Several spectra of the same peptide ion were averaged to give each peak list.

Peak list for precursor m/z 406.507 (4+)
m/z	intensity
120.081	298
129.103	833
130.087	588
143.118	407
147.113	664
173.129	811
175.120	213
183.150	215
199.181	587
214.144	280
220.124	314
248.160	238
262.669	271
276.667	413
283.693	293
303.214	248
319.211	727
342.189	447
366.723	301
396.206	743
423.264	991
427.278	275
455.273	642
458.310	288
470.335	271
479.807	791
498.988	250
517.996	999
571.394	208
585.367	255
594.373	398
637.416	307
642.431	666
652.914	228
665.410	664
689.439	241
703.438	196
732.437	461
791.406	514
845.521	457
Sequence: AGGRIPLIIGRGLTTK
Match probability: 0.99
Calculated mass: 1621.9992 Da | Intensity explained: 52% | Residues the ladder does not order: G3-R4, G10-T14
Interpreted peaks:
m/z 147.113: y1
m/z 248.160: y2
m/z 732.437: y7
m/z 366.723: y7(2+)
m/z 845.521: y8
m/z 423.264: y8(2+)
m/z 479.807: y9(2+)
m/z 498.988: y14(3+)
m/z 517.996: y15(3+)
m/z 342.189: b4
m/z 455.273: b5
m/z 276.667: b6(2+)
m/z 665.410: b7
m/z 129.103: y1-H2O
m/z 130.087: y1-NH3
m/z 427.278: a5
m/z 637.416: a7

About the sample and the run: Species of origin: Escherichia coli. Which fragmentation method? HCD.